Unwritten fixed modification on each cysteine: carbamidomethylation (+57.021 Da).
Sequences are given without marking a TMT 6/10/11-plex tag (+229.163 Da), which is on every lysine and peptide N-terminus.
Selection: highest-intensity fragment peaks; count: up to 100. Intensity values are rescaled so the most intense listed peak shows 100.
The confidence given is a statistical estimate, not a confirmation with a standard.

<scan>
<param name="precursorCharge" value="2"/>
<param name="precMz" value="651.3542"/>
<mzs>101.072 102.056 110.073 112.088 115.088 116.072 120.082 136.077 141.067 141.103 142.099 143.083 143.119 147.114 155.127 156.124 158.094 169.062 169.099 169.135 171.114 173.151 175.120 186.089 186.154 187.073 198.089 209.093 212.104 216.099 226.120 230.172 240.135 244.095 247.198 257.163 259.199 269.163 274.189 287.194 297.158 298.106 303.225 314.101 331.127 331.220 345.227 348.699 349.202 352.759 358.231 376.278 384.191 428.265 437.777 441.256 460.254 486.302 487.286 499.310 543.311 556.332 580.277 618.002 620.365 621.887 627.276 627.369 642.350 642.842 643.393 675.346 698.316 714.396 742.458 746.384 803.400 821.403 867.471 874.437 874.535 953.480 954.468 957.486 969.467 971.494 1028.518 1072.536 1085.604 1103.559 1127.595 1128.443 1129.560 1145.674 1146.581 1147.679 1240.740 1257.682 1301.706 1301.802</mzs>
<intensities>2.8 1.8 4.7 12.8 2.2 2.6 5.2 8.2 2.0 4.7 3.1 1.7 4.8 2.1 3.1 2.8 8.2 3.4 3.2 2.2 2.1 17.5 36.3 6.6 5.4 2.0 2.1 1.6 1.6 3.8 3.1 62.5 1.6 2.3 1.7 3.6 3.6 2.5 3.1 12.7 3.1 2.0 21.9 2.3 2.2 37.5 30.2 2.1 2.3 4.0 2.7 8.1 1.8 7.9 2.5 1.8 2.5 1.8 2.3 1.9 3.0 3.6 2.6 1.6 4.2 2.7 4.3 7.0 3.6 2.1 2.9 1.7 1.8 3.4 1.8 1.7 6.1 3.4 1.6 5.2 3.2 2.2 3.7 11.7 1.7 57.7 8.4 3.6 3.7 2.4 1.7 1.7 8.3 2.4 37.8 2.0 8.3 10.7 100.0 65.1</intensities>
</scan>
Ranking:
  TPAGASQDAVR, 99%
Elemental formula: C51[13C]4H93N16[15N]O19; Theoretical neutral mass: 1300.6938 Da; Precursor mass error: +0.0 ppm; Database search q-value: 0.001; Protein match: LysR family transcriptional regulator (H16_B0578, Q0K3P9); Location: 256-266; Species: Cupriavidus necator; Precursor neutral mass: 1300.694 Da; Stretches of unproven order: none
Peaks accounted for: 101.072 (imm Q) | 112.088 (imm R-NH3) | 158.094 (y1-NH3) | 175.120 (y1) | 198.089 (internal GAS-H2O) | 216.099 (internal GAS) | 226.120 (internal PAG) | 230.172 (whole tag) | 257.163 (y2-NH3) | 274.189 (y2) | 297.158 (internal PAGA) | 303.225 (a1) | 331.127 (internal SQD) | 331.220 (b1) | 345.227 (y3) | 384.191 (internal PAGAS) | 460.254 (y4) | 499.310 (b3) | 556.332 (b4) | 627.369 (b5) | 642.350 (p-H2O++) | 642.842 (p-NH3++) | 675.346 (y6) | 714.396 (b6) | 746.384 (y7) | 803.400 (y8) | 874.437 (y9) | 953.480 (y10-H2O) | 954.468 (y10-NH3) | 957.486 (b8) | 971.494 (y10) | 1028.518 (b9) | 1127.595 (b10) | 1301.706 (p)

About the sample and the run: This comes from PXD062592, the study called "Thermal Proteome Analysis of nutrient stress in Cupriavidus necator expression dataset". Taxonomy: Cupriavidus necator H16. Sample conditions: strain: H16; material: cells. The peptides result from digestion with trypsin. Instrument of acquisition: Q Exactive. Where isotope peaks gave a fragment's charge, it was converted to its singly charged m/z.